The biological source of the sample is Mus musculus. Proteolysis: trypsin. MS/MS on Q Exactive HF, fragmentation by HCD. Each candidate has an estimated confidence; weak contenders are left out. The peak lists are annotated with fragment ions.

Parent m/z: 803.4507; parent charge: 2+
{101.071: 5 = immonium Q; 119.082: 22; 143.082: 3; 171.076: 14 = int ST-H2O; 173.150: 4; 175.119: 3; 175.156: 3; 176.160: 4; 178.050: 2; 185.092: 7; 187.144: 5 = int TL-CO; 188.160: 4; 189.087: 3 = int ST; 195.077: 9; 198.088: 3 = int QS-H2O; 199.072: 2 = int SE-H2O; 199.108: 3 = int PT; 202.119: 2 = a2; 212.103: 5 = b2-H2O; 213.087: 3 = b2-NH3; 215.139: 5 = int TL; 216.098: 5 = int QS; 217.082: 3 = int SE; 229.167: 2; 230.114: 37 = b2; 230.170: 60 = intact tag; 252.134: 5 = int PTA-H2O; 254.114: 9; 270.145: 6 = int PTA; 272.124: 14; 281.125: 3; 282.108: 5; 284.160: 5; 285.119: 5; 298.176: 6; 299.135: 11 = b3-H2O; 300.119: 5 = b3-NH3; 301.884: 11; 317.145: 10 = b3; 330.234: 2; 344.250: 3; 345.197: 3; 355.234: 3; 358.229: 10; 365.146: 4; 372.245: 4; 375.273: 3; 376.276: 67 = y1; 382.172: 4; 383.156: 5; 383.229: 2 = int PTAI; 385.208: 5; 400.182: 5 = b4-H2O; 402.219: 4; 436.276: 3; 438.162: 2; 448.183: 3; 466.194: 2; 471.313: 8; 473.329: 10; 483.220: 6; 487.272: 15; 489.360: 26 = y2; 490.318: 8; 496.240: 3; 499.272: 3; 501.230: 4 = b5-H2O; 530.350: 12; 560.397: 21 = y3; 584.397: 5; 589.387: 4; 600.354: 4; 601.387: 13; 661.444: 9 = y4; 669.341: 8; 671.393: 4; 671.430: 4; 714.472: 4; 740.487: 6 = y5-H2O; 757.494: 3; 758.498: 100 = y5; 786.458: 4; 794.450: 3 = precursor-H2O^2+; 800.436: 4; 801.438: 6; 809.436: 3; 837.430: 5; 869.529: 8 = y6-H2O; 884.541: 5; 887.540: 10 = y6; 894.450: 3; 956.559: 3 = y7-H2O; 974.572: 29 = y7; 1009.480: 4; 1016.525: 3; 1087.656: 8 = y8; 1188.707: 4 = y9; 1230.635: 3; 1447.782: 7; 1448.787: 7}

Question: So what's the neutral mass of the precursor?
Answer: 1604.887 Da, obtained as 2 × (m/z − 1.00728).

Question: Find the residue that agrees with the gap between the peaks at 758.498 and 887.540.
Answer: The step is 129.042; glutamate (E) has residue mass 129.043 and matches it.

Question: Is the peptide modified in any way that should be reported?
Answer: Yes. Modification list: a TMT 6/10/11-plex tag on K13.

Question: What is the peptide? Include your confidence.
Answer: TQSTTLSEPTAIK[+229.1629] [99%]

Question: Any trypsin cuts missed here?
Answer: Missed sites: 0.

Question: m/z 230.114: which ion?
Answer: The signal at m/z 230.114 corresponds to b2, namely the first 2 residues (TQ), charge 1+.

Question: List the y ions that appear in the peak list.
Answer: y1, y2, y3, y4, y5, y6, y7, y8 and y9.

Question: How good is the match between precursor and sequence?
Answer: The error is +2.8 ppm, given a calculated m/z of 803.4485.